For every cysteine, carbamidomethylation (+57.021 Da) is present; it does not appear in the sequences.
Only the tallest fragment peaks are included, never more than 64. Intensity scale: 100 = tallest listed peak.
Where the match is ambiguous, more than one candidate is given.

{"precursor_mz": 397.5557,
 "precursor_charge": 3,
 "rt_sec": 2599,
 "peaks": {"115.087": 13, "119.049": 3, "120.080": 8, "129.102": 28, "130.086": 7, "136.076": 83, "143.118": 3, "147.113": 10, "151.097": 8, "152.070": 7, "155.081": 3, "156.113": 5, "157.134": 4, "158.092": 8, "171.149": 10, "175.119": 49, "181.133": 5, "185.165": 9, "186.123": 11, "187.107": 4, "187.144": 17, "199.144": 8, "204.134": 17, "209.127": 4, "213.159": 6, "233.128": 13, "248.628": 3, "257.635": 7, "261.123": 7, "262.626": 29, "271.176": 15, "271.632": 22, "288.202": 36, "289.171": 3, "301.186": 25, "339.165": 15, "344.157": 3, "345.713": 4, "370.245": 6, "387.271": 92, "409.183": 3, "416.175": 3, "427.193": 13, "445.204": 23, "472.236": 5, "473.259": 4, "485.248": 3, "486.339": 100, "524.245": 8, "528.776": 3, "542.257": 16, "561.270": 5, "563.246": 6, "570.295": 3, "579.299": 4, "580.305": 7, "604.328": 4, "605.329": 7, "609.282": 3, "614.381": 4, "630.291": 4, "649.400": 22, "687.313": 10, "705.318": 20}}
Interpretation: GKDGSPYVVLR, 0.99
Elemental formula: C53H87N15O16
Mass error: -0.2 ppm
Share of listed intensity explained: 69%
Backbone bonds with an ion: 7 of 10
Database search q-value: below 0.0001
Neutral mass: 1189.645 Da
Fragment ions:
136.076,immonium Y
158.092,y1-17
171.149,internal VV-28
175.119,y1
185.165,internal VL-28
186.123,b2
199.144,internal VV
213.159,internal VL
233.128,internal PY-28
261.123,internal PY
262.626,b6-18^2
271.176,y2-17
271.632,b6^2
288.202,y2
344.157,b7-18^2
370.245,y3-17
387.271,y3
427.193,b5-18
445.204,b5
486.339,y4
524.245,b6-18
542.257,b6
649.400,y5
687.313,b7-18
705.318,b7

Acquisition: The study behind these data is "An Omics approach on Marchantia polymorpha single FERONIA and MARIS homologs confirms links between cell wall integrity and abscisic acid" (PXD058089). The biological source of the sample is Marchantia polymorpha. Experimental condition: run type: fraction series; material: thallus with rhizoids; pooled conditions: Tak-1, Tak-2, Mpfer-1, Mpmri-1; extract: strong cation exchange fractionation; fraction: SCX fraction 8. Digestion enzyme: trypsin. Run on Q Exactive Plus, fragmented with HCD.